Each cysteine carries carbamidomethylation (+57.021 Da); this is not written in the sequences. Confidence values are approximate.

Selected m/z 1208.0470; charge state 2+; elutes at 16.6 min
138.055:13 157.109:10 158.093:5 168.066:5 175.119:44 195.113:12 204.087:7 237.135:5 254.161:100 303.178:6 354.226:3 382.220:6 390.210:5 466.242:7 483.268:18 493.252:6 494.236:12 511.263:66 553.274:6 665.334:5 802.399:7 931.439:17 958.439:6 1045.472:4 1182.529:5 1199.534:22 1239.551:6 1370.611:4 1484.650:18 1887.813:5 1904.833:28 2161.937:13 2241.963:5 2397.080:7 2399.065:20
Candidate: RPGAEPGHEGSTGHSYNQYSQR, 0.99
PTMs: none; Explained intensity: 86%
What each peak is: b2 (254.161), b5 (511.263), y1 (175.119), y17 (1904.833), prec-NH3++ (1199.534), y13 (1484.650), a5 (483.268), b9 (931.439), y20 (2161.937), b5-NH3 (494.236), y1-H2O (157.109), b8 (802.399), y4 (553.274), b4 (382.220), y7 (958.439), b5-H2O (493.252), y10 (1239.551), y2 (303.178), y17-NH3 (1887.813), y3 (390.210), b2-NH3 (237.135), y21-NH3 (2241.963), b7 (665.334), y9 (1182.529), y1-NH3 (158.093), y8 (1045.472), b14 (1370.611), a4 (354.226)

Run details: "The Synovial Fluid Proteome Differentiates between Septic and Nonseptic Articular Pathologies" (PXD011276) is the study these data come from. The biological material was derived from Equus caballus. Sample details: material: synovial fluid; health: osteochondrosis; extract: ProteoMiner low-abundance protein enrichment, on-bead tryptic digest. Enzyme used for proteolysis: trypsin. For these measurements the instrument was Q Exactive.